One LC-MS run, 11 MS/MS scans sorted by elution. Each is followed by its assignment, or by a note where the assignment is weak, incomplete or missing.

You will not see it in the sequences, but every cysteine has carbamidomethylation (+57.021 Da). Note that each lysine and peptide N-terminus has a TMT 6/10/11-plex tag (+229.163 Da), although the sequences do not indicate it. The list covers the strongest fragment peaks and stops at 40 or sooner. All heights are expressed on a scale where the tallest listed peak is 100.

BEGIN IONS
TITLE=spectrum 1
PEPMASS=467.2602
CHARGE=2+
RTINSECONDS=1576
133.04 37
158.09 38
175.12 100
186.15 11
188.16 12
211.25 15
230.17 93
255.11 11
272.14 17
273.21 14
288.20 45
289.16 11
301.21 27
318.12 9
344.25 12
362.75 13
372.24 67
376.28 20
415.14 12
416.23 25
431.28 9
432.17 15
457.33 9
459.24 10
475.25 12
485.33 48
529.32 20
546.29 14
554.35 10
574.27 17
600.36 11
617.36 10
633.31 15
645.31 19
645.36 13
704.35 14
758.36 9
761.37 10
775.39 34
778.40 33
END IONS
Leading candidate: GGMAVNR
Est. probability: 0.60
Not ruled out: none
Labelled peaks:
mz,ion
175.12,y1 +R
289.16,y2 +N
475.25,b3 +GGM
546.29,b4 +A
645.36,b5 +V
158.09,y1-17
272.14,y2-17
617.36,a5
230.17,whole tag

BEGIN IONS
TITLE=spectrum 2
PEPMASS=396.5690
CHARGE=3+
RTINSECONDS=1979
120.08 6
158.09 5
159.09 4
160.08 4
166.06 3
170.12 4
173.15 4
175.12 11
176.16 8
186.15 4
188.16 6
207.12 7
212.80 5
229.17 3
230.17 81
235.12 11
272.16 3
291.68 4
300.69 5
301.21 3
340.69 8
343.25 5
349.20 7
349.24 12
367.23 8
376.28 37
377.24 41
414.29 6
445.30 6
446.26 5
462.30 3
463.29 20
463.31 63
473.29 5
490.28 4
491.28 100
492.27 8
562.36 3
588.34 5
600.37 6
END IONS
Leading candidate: unknown

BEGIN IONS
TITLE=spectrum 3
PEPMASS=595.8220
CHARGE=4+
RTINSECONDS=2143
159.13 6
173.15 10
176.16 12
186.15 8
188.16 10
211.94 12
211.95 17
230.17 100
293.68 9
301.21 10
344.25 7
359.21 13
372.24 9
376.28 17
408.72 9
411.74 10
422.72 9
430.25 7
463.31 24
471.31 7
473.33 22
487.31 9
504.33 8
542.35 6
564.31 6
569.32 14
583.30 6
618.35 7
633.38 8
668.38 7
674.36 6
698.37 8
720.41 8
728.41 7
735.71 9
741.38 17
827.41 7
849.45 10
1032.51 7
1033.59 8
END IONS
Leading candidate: none found

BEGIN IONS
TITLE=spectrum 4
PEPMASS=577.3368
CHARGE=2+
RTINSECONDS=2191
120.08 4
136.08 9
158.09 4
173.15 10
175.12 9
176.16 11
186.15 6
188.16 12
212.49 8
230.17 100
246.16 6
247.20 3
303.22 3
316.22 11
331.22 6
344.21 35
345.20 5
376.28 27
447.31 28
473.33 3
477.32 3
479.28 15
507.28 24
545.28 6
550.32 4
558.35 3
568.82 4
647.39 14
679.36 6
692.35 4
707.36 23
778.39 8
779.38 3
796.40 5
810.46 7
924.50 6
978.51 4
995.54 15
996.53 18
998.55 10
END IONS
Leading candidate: GGYAEAK
Est. probability: 0.20
Not ruled out: GGYAAEK - 0.05
The order of two neighbouring residues is in doubt.
Labelled peaks (first sequence):
mz,ion
376.28,y1 +K
447.31,y2 +A
647.39,y4 +AE
810.46,y5 +Y
344.21,b2 +GG
507.28,b3 +Y
707.36,b5 +AE
778.39,b6 +A
558.35,y3-18
316.22,a2
479.28,a3
679.36,a5
568.82,precursor-17^2+
136.08,Imm-Y
230.17,whole tag

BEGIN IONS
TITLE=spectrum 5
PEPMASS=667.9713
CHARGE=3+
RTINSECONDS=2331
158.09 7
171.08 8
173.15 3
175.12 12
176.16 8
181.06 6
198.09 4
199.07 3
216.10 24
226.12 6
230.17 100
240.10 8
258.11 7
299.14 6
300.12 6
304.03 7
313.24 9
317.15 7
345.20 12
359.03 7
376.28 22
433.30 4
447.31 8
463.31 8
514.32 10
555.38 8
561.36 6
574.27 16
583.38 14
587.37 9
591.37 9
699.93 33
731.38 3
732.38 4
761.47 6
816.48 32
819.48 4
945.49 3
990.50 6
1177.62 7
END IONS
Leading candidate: unidentified

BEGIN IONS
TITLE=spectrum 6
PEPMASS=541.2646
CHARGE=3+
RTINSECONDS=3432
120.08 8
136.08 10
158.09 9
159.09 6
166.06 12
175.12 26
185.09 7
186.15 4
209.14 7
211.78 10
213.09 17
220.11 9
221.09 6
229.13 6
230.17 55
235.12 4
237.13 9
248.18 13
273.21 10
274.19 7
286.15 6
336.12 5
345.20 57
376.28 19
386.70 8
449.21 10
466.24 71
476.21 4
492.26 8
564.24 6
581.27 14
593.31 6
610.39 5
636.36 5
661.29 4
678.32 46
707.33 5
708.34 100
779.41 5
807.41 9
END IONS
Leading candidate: not identified

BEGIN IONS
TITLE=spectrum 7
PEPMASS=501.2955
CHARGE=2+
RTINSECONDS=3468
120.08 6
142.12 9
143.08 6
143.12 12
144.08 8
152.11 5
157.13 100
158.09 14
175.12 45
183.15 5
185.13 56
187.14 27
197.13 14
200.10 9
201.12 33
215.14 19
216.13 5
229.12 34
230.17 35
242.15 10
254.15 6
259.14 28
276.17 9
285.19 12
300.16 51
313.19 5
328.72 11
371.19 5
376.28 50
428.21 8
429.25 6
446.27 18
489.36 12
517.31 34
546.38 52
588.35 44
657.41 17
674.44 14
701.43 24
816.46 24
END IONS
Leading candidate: unassigned

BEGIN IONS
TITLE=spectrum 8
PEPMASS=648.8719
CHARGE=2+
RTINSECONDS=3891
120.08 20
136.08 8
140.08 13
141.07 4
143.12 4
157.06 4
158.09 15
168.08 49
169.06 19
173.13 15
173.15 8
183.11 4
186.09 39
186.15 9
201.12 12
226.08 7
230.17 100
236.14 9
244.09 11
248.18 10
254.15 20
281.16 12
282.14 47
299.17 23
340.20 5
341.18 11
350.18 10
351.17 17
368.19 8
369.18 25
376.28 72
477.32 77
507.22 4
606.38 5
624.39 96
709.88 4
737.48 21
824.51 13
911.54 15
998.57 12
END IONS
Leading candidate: none found

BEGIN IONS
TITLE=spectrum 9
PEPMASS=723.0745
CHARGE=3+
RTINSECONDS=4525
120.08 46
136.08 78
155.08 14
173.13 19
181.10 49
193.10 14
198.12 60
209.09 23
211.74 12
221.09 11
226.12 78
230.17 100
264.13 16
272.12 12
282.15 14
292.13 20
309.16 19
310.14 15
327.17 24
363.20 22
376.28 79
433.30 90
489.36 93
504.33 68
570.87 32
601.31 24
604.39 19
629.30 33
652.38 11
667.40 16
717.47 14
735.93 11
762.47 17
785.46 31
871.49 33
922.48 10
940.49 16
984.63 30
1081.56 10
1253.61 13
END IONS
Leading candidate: unassigned

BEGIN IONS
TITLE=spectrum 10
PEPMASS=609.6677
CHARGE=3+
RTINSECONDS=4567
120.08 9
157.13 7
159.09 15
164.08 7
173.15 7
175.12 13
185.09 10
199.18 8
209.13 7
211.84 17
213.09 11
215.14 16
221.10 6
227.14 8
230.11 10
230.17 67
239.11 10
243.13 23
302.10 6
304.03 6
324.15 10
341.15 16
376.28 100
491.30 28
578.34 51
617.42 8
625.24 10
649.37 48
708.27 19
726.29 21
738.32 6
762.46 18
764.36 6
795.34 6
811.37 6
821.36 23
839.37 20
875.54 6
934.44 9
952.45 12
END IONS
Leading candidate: not identified

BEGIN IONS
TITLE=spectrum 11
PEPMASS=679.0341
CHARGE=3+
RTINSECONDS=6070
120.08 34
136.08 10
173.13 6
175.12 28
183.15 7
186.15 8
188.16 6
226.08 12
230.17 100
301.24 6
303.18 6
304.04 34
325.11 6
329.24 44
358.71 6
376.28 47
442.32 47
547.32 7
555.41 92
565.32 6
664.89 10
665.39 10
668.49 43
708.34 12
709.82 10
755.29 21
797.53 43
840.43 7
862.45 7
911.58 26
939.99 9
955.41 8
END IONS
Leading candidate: unknown

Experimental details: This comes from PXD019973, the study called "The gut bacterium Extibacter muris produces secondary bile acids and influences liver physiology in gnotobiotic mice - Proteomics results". The sample was taken from Mus musculus. Mice were colonized from birth with the minimal microbiota Oligo-MM with or without Extibacter muris and fed a low-fat or high-fat diet for eight weeks. Liver proteomes were measured by TMT-labelled untargeted proteomics to assess the effect of E. muris colonization. Sample conditions: material: liver. Proteins were subjected to digestion with trypsin. Instrument used: Q Exactive HF.